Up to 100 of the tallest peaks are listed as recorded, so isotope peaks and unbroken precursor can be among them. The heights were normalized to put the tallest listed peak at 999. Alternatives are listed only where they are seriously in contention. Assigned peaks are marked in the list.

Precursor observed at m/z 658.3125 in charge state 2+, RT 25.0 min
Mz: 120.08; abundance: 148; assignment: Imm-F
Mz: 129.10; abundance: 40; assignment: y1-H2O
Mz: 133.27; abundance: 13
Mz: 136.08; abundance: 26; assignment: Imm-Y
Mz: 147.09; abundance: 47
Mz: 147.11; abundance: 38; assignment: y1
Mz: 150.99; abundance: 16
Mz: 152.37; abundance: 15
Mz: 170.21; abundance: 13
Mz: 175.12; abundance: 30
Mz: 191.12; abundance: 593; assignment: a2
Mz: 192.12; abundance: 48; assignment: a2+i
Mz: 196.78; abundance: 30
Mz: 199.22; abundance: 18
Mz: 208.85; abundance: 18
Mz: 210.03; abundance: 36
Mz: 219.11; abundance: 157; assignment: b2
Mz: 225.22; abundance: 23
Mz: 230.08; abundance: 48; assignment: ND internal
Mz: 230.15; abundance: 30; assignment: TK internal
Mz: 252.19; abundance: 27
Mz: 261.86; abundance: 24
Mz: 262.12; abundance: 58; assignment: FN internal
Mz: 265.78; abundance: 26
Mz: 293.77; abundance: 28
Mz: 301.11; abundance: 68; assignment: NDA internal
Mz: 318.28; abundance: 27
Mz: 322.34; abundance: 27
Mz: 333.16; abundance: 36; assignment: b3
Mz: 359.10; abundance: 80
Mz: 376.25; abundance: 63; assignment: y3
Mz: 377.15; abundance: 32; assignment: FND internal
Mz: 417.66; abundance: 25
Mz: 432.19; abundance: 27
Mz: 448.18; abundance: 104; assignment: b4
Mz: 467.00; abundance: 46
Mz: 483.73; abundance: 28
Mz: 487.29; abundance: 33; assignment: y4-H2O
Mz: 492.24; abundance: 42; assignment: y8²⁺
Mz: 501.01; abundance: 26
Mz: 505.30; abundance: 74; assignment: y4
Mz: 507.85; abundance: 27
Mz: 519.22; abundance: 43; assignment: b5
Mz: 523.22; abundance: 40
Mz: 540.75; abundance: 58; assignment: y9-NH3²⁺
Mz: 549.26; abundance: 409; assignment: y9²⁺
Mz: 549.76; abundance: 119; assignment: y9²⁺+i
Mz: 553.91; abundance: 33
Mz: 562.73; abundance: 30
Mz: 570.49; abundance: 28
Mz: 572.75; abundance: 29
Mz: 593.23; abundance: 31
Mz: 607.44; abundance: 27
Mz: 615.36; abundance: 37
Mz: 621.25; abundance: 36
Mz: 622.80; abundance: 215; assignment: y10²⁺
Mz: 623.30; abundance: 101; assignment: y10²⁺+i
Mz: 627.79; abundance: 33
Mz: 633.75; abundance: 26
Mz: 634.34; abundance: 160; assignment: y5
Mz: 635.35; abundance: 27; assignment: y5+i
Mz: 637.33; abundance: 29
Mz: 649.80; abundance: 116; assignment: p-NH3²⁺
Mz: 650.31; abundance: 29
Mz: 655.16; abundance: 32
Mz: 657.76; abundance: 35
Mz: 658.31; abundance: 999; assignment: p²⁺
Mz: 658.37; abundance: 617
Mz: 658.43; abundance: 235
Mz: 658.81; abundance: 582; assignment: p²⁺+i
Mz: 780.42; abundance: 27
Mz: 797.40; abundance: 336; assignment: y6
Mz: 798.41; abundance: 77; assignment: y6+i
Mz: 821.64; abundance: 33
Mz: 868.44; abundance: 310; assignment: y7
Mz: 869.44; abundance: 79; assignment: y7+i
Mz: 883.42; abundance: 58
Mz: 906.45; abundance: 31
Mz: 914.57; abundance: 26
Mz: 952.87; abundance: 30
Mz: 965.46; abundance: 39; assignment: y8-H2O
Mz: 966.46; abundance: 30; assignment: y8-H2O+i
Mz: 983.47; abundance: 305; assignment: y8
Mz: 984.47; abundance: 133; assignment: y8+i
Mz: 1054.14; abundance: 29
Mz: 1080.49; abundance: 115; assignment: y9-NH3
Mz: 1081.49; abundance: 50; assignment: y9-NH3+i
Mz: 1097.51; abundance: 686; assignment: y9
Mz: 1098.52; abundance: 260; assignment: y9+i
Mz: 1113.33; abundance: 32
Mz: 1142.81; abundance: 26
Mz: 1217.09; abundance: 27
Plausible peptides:
1. AFNDAYEETKK [secure]
PTMs: none | Calculated monoisotopic mass: 1314.6092 Da | Error: +1.0 ppm | Share of listed intensity explained: 75% | Bonds covered: 9 of 10 | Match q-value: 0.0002 | From protein: Nucleoid-associated protein cbdbA562 (cbdbA562, A0A916KM14) | Taxon: Dehalococcoides mccartyi | Observed mass: 1314.610 Da | Residues the ladder does not order: T9-K10

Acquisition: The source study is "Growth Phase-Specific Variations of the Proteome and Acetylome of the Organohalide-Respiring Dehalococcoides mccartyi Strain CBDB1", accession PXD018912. Organism: Dehalococcoides mccartyi CBDB1. Experimental condition: strain: CBDB1; material: cells; medium: carbonate-buffered synthetic medium with acetate, hydrogen and 1,2,3-trichlorobenzene. Digest: trypsin.